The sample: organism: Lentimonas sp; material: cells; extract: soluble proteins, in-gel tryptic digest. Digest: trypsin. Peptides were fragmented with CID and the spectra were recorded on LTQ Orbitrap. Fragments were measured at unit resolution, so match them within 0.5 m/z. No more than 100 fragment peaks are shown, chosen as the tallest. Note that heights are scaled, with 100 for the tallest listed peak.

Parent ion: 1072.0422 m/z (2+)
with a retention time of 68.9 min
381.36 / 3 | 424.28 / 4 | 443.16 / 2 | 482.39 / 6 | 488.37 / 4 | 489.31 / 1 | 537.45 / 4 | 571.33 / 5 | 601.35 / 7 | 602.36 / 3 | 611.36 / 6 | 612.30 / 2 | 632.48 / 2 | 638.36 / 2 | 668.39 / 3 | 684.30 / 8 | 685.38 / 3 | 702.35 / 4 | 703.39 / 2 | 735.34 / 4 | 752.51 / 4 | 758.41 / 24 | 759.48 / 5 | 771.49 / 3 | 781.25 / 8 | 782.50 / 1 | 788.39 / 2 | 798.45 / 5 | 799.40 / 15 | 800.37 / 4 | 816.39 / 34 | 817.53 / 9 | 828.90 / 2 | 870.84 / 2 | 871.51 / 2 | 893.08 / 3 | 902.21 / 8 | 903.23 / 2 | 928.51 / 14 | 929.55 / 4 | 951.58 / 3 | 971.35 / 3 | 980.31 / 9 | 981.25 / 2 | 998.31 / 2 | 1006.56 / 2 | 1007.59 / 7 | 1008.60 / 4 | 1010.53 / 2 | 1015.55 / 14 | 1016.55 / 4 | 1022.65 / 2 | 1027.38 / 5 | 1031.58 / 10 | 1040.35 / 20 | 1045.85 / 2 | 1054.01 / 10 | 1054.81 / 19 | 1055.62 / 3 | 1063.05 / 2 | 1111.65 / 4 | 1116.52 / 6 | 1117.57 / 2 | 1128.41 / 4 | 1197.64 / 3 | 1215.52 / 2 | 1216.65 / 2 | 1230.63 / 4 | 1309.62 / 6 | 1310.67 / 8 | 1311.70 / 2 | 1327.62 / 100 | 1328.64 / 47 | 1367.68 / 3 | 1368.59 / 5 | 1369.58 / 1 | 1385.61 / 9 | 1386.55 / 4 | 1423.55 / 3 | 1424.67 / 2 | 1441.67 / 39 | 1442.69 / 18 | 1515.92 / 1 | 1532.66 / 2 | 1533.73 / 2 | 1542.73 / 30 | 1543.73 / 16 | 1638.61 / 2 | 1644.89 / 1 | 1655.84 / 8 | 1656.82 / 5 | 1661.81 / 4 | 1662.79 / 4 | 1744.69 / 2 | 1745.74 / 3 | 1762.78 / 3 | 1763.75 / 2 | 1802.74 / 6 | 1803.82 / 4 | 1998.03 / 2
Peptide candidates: {"IAGVM(+15.99)ITNPNTSGIFETSFK": "firm"}
Mods: oxidation on M5 | Molecular formula: C95H151N23O31S | Theoretical neutral mass: 2142.0667 Da | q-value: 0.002 | Measured neutral mass: 2142.070 Da
Peaks accounted for: 381.36 [y(3)], 482.39 [y(4)], 488.37 [b(5)], 489.31 [b(5) isotope], 601.35 [b(6)], 602.36 [b(6) isotope], 611.36 [y(5)], 612.30 [y(5) isotope], 684.30 [b(7)-H2O], 702.35 [b(7)], 703.39 [b(7) isotope], 758.41 [y(6)], 759.48 [y(6) isotope], 798.45 [b(8)-H2O], 799.40 [b(8)-NH3], 800.37 [b(8)-NH3 isotope], 816.39 [b(8)], 817.53 [b(8) isotope], 871.51 [y(7)], 902.21 [y(16) 2+], 928.51 [y(8)], 929.55 [y(8) isotope], 951.58 [y(17) 2+], 980.31 [y(18) 2+], 1010.53 [b(10)-NH3], 1015.55 [y(9)], 1016.55 [y(9) isotope], 1027.38 [b(10)], 1111.65 [b(11)-NH3], 1116.52 [y(10)], 1117.57 [y(10) isotope], 1197.64 [b(12)-H2O], 1215.52 [b(12)], 1216.65 [b(12) isotope], 1230.63 [y(11)], 1309.62 [y(12)-H2O], 1310.67 [y(12)-NH3], 1311.70 [y(12)-NH3 isotope], 1327.62 [y(12)], 1328.64 [y(12) isotope], 1367.68 [b(14)-H2O], 1368.59 [b(14)-NH3], 1369.58 [b(14)-NH3 isotope], 1385.61 [b(14)], 1386.55 [b(14) isotope], 1441.67 [y(13)], 1442.69 [y(13) isotope], 1532.66 [b(15)], 1533.73 [b(15) isotope], 1542.73 [y(14)], 1543.73 [y(14) isotope], 1655.84 [y(15)], 1656.82 [y(15) isotope], 1661.81 [b(16)], 1662.79 [b(16) isotope], 1762.78 [b(17)], 1763.75 [b(17) isotope]